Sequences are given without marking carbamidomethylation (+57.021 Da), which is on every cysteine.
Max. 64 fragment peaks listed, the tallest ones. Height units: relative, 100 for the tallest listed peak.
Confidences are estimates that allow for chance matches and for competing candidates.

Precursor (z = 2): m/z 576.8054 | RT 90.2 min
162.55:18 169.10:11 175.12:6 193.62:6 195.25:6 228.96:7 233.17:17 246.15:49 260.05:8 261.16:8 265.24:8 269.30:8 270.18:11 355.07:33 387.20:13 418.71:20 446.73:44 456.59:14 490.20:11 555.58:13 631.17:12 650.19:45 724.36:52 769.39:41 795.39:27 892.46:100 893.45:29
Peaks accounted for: 169.10 internal PA, 175.12 y(1), 233.17 a(2), 246.15 y(2), 261.16 b(2), 446.73 y(8) 2+, 724.36 y(6), 795.39 y(7)
Suggested sequence: LFPASYLDAR
Estimated probability: 0.99
Calculated mass: 1151.5975 Da
Precursor error: -1.1 ppm
Share of listed intensity explained: 35%
Bond coverage: 5 of 9
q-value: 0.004
Protein: BTB/POZ domain-containing protein KCTD16-like (LOC113114301, A0A6P6QUA2)
Order not fixed by the main ion series: L1-F2, S5-D8

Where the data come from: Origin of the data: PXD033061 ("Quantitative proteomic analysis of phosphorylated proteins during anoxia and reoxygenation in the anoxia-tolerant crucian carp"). The sample was sourced from Carassius carassius. Sample details: material: brain; extract: phosphopeptides (TiO2 enrichment). Digested with trypsin. Tandem mass spectra were obtained on Q Exactive.